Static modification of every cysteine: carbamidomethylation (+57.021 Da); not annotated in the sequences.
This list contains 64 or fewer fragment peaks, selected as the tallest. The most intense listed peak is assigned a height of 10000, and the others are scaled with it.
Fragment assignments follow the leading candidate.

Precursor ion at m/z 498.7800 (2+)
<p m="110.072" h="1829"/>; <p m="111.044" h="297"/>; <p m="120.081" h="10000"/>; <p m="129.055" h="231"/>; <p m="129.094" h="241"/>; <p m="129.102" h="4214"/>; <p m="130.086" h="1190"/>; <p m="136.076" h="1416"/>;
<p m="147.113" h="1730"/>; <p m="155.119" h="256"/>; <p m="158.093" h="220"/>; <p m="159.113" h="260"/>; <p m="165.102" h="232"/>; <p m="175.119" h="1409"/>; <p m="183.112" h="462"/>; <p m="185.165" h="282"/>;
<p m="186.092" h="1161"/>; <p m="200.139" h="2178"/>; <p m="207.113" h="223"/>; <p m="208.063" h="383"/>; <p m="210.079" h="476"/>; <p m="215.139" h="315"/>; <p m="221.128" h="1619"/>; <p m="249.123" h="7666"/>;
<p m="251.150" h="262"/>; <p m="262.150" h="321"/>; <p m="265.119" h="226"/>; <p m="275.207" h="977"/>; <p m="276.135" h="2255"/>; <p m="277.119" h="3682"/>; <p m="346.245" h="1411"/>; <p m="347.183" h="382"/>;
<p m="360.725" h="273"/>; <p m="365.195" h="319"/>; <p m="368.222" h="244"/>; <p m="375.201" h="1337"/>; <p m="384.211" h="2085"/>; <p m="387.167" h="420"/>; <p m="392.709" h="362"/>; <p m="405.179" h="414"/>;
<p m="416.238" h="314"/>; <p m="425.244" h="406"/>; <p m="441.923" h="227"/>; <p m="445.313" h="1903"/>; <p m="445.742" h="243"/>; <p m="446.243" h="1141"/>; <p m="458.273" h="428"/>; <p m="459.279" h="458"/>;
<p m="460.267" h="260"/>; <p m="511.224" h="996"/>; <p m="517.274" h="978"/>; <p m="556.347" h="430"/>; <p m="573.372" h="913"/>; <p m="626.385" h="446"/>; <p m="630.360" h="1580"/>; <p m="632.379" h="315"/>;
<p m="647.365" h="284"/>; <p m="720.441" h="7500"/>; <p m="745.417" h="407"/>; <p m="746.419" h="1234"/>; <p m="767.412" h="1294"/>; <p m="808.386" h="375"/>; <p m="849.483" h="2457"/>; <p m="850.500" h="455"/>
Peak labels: y1 +K at 147.11, y2 +K at 275.21, y3 +A at 346.25, y4 +V at 445.31, y5 +Q at 573.37, y6 +F at 720.44, y6++ at 360.73, y7 +E at 849.48, y7++ at 425.24, b2 +FE at 277.12, y1-H2O at 129.10, y1-NH3 at 130.09, y5-NH3 at 556.35, y7-H2O++ at 416.24, a2 at 249.12, internal-AK at 200.14, internal-FQ at 276.14, internal-FQV at 375.20, internal-EFQ-H2O at 387.17, internal-EFQ at 405.18, internal-FQVA at 446.24, imm F at 120.08
Putative peptide: FEFQVAKK - very strong
Elemental formula: C48H73N11O12 | Calculated mass: 995.5440 Da | Cleavages seen: 7 of 7 | Taxon: Homo sapiens | Measured neutral mass: 995.545 Da | Order not fixed by the main ion series: none
Likely co-fragmented peptide: NIHLNLDR, charge 2, m/z 497.78; its peaks: y1 at 175.12, b3 at 365.20, y4 at 517.27, y5 at 630.36, y6 at 767.41

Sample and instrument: Source organism: Homo sapiens. The experiment used HCD for fragmentation.